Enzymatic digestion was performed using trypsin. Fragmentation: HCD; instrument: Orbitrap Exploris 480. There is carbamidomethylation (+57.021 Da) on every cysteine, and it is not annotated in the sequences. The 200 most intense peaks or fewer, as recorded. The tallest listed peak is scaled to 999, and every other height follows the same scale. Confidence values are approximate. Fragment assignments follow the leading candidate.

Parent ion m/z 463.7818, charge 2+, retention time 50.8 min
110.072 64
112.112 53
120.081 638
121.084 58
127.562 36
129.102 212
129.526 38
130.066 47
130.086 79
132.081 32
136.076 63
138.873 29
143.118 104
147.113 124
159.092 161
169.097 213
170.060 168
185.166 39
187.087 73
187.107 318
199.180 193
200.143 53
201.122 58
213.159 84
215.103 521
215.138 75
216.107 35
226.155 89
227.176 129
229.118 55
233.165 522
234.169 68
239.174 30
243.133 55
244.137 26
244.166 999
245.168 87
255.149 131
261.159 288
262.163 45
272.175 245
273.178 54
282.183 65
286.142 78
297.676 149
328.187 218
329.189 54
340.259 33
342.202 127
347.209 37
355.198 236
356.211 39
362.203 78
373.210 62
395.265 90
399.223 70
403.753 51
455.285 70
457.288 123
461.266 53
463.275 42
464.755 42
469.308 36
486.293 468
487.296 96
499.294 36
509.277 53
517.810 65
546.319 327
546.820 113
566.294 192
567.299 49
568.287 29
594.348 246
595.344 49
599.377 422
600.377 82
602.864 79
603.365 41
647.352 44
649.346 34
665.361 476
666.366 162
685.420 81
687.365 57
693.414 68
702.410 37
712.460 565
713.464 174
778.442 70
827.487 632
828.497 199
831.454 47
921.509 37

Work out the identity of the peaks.
147.113 y1 +K; 244.166 y2 +P; 373.210 y3 +E; 486.293 y4 +L; 599.377 y5 +I; 712.460 y6 +L; 827.487 y7 +D; 215.103 b2 +VD; 328.187 b3 +L; 129.102 y1-H2O; 130.086 y1-NH3; 226.155 y2-H2O; 355.198 y3-H2O; 187.107 a2; 340.259 internal-LIL; 342.202 internal-DLI; 455.285 internal-DLIL; 216.107 b2 13C; 245.168 y2 13C; 329.189 b3 13C; 487.296 y4 13C; 600.377 y5 13C; 713.464 y6 13C; 828.497 y7 13C

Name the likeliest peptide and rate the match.
VDLILEPK
Assignment confidence: very high, 99%
Likely interfering peptide: FLVGFTNK, 2+, precursor 463.26. Ions: 261.159 b2; 362.203 y3; 566.294 y5; 665.361 y6; 778.442 y7